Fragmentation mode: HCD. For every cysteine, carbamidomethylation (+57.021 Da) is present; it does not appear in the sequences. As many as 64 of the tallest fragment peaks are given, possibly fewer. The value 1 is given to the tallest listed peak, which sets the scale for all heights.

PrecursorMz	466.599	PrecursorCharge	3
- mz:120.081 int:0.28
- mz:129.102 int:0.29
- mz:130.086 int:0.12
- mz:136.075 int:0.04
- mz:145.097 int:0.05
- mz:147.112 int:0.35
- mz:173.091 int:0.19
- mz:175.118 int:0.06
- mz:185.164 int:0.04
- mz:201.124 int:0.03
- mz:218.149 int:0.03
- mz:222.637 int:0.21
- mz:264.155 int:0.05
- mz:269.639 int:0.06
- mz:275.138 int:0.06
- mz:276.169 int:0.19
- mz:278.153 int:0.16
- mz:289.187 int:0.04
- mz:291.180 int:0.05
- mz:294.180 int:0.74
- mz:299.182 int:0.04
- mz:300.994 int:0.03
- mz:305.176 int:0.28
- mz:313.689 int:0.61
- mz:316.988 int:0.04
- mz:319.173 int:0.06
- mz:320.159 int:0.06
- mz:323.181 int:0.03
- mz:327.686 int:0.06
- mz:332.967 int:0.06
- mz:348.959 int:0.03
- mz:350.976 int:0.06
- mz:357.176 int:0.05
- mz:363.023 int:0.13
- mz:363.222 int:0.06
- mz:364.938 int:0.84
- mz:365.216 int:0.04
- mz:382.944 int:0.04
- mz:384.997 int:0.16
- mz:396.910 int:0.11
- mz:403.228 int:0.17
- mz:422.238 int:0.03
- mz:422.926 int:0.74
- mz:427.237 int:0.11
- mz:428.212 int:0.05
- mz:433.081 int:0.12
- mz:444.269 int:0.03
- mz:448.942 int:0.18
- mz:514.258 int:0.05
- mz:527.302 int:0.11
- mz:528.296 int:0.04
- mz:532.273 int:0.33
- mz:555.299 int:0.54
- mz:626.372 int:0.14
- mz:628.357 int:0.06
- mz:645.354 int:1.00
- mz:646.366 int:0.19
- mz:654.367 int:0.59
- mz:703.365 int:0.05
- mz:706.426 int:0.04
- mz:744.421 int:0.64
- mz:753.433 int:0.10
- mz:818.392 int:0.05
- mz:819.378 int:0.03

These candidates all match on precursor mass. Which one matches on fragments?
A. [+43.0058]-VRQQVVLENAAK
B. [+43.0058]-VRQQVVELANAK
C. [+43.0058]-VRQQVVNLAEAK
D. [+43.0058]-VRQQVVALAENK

A
How many b and y ions match? 17 for A, 14 for B, 13 for C and 12 for D.

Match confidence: high, 99%
Ions assigned: y1 at 147.112, y2 at 218.149, y3 at 289.187, y3^2 at 145.097, y4 at 403.228, y5 at 532.273, y6 at 645.354, y6^2 at 323.181, y7 at 744.421, y11^2 at 628.357, b2 at 299.182, b3 at 427.237, b4 at 555.299, b4^2 at 278.153, b5 at 654.367, b5^2 at 327.686, b6 at 753.433, y1-H2O at 129.102, y1-NH3 at 130.086, y2-NH3 at 201.124, y5-H2O at 514.258, b4-NH3^2 at 269.639, b5-NH3^2 at 319.173, a4 at 527.302, a5 at 626.372, int. LEN at 357.176, int. LENA at 428.212